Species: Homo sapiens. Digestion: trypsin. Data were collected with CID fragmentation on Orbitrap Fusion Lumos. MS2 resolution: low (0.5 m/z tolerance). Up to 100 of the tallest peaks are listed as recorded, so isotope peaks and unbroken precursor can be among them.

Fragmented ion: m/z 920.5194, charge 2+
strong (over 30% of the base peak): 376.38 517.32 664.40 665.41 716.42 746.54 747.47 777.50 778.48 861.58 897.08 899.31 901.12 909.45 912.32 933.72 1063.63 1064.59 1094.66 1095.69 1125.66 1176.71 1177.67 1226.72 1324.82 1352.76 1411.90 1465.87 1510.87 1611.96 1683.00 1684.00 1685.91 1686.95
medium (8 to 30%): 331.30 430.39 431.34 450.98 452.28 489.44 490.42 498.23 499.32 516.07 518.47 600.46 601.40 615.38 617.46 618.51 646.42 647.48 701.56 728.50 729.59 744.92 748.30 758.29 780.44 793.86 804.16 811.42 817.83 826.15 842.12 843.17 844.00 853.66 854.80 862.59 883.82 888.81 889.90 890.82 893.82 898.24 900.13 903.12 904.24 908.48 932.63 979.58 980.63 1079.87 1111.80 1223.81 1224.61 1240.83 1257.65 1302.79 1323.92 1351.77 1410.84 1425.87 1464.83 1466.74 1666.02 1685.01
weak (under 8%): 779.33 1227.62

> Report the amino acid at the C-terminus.
K (lysine).

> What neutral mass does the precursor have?
M = (m/z − 1.00728) × 2 = 1839.024 Da.

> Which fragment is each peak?
y1 +K(tmt) 376.38; y2 +L 489.44; y3 +Q 617.46; y4 +E 746.54; y5 +D 861.58; y6 +A 932.63; y7 +M 1063.63; y8 +I 1176.71; y9 +F 1323.92; y10 +S 1410.84; b1 +(tmt)-T 331.30; b2 +V 430.39; b3 +S 517.32; b4 +F 664.40; b5 +I 777.50; b6 +M 908.48; b7 +A 979.58; b8 +D 1094.66; b9 +E 1223.81; b10 +Q 1351.77; b11 +L 1464.83; y3-NH3 600.46; y4-H2O 728.50; b4-H2O 646.42; b3 M+1 518.47; y4 M+1 747.47

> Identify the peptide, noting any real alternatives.
(tmt)-TVSFIMADEQLK(tmt)
Assignment confidence: confident, 99%
Also possible: -

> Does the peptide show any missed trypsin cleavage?
There are none.

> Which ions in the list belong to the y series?
y1, y2, y3, y4, y5, y6, y7, y8, y9 and y10.

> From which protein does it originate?
TELO2-interacting protein 1 homolog (TTI1, O43156), residues 242 to 253.